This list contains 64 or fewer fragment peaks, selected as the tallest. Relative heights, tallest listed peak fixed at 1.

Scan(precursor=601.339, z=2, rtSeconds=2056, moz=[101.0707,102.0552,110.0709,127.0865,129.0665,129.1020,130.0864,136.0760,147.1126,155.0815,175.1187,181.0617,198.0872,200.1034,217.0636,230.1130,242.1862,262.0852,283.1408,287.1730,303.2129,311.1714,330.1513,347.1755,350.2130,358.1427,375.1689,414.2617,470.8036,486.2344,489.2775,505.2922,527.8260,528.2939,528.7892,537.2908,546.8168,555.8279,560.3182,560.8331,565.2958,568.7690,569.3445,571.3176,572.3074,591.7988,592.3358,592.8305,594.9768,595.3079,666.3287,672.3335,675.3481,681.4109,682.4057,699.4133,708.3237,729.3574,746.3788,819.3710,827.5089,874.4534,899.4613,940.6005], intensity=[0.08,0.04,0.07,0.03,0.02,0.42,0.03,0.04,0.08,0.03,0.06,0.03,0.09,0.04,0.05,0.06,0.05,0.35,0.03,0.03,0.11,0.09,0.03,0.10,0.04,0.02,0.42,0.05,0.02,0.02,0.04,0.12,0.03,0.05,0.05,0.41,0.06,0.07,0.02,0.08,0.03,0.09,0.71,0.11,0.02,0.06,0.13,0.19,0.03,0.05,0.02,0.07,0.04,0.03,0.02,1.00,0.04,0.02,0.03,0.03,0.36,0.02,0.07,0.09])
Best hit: M(+15.99)NIINSPIRK, probability 99%
Monoisotopic mass: 1200.6649 Da | Taxon: Parabacteroides distasonis | Neutral mass: 1200.663 Da
Explained peaks: 147.1126 -> y1, 303.2129 -> y2, 827.5089 -> y7, 414.2617 -> y7 2+, 940.6005 -> y8, 470.8036 -> y8 2+, 527.8260 -> y9 2+, 262.0852 -> b2, 375.1689 -> b3, 899.4613 -> b8, 528.2939 -> b9 2+, 129.1020 -> y1-H2O, 130.0864 -> y1-NH3, 198.0872 -> b2-CH4SO, 311.1714 -> b3-CH4SO, 358.1427 -> b3-NH3, 347.1755 -> a3, 592.3358 -> parent-H2O 2+, 592.8305 -> parent-NH3 2+

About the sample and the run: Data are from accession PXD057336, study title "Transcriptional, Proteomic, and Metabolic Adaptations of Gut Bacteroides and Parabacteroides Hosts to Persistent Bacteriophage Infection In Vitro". Digestion: trypsin. How were the spectra acquired? On Orbitrap Exploris 480, using HCD.